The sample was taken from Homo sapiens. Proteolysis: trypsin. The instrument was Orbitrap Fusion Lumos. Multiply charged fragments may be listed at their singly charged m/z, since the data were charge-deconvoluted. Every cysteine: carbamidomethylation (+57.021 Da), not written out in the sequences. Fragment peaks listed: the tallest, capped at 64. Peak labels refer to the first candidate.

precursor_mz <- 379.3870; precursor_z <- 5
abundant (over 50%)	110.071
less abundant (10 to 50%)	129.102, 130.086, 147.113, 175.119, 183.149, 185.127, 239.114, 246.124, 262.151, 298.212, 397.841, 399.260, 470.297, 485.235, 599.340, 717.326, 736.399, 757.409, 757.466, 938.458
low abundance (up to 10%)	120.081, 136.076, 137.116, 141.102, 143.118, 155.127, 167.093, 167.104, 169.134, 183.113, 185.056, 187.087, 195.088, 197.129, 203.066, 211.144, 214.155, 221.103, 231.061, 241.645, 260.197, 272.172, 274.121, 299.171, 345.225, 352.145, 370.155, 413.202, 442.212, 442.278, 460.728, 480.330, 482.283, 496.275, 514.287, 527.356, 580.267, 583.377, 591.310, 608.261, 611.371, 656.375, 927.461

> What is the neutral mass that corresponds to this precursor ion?
1891.899 Da [(m/z − 1.00728) × 5].

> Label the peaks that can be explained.
185.13 = y1, 298.21 = y2, 399.26 = y3, 470.30 = y4, 599.34 = y5, 736.40 = y6, 938.46 = y8, 239.11 = b2, 370.16 = b3, 608.26 = b5, 460.73 = y8-H2O²⁺, 221.10 = b2-H2O, 352.15 = b3-H2O, 580.27 = a5, 413.20 = PISD internal, 110.07 = immonium H

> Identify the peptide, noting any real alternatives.
  THMTHHPISDHEATLR(+10)	0.99

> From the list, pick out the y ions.
y1, y2, y3, y4, y5, y6 and y8.